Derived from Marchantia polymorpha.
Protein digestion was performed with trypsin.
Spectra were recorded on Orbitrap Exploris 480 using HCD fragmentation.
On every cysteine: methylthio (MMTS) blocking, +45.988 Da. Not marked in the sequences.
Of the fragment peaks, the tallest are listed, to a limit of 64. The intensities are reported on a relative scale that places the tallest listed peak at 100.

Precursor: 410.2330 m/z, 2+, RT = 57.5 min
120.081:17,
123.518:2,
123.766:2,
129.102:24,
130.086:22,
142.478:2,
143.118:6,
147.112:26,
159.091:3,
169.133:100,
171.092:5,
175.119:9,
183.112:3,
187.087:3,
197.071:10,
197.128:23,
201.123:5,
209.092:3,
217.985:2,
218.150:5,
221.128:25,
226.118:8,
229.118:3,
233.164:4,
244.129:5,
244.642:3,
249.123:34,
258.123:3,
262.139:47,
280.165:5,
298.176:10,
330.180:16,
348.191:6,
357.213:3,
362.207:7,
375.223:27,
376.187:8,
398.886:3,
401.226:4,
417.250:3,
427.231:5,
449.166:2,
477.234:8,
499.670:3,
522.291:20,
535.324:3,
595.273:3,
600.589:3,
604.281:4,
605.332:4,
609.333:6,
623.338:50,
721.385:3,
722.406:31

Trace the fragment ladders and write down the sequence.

Charge 2+ and m/z 410.2330 put the neutral mass of the precursor at 818.451 Da.

y series, C-terminal residue first, counted from water plus a proton (19.018):
y1 147.112: +128.094 = K
y2 262.139: +115.027 = D
y3 375.223: +113.084 = L/I
y4 522.291: +147.068 = F
y5 623.338: +101.047 = T
y6 722.406: +99.068 = V
Last y ion to MH+: 97.05 = P

With a proton (1.007) as the starting point, the b ladder from the N-terminus reads:
b2 197.128: +196.121 = possibly P + V
b3 298.176: +101.048 = T

Match: PVTFLDK, calculated mass 818.454 Da. These steps cannot tell L from I.

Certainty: 0.99
Interpreted peaks:
- y1, 147.11
- y2, 262.14
- y3, 375.22
- y4, 522.29
- y5, 623.34
- y6, 722.41
- b2, 197.13
- b3, 298.18
- y1-H2O, 129.10
- y1-NH3, 130.09
- y2-H2O, 244.13
- y3-H2O, 357.21
- y5-H2O, 605.33
- b3-H2O, 280.17
- b4-H2O, 427.23
- a2, 169.13
- precursor-H2O^2+, 401.23
- int(VT-H2O), 183.11
- int(VT), 201.12
- int(TF-CO), 221.13
- int(LD), 229.12
- int(TF), 249.12
- int(VTF-H2O), 330.18
- int(VTF), 348.19
- int(TFL), 362.21
- int(FLD), 376.19
- int(TFLD), 477.23
- Imm-F, 120.08